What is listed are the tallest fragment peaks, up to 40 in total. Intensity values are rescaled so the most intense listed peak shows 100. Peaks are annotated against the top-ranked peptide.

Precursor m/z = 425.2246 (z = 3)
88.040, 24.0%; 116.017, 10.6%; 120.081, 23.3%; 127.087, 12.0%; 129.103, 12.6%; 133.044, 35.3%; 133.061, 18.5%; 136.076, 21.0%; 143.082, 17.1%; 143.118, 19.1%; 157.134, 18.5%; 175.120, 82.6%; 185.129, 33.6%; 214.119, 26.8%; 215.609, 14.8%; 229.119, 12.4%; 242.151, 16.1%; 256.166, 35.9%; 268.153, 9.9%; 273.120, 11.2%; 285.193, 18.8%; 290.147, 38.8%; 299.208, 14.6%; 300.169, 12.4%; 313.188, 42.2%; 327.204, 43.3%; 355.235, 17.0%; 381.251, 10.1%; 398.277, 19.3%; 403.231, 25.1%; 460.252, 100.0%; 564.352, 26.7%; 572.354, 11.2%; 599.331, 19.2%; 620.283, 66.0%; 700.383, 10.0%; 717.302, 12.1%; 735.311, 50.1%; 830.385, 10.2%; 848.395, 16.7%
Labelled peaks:
- 175.120: y1
- 290.147: y2
- 403.231: y3
- 460.252: y4
- 620.283: y5
- 735.311: y6
- 848.395: y7
- 185.129: b2
- 256.166: b3
- 327.204: b4
- 273.120: y2-NH3
- 717.302: y6-H2O
- 830.385: y7-H2O
- 157.134: a2
- 299.208: a4
- 143.082: internal AA
- 214.119: internal AAA
- 229.119: internal LD
- 242.151: internal AAV
- 313.188: internal AAAV
- 355.235: internal AAVL
- 88.040: Imm-D
- 133.044: Imm-C(cam)
Best hit: IAAAVLDC(cam)GIDR (confidence 99%)
Mods: carbamidomethylation on C8
Theoretical neutral mass: 1272.6496 Da
Error: +1.8 ppm
Share of listed intensity explained: 74%
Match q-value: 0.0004
Protein's organism: Methanococcus maripaludis

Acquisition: Source species: Methanococcus maripaludis. Sample conditions: strain: JJ (DSM 2067); genome: CP026606; material: cells; medium: McSe medium. Cleaved with trypsin. How were the spectra acquired? On Q Exactive, using HCD.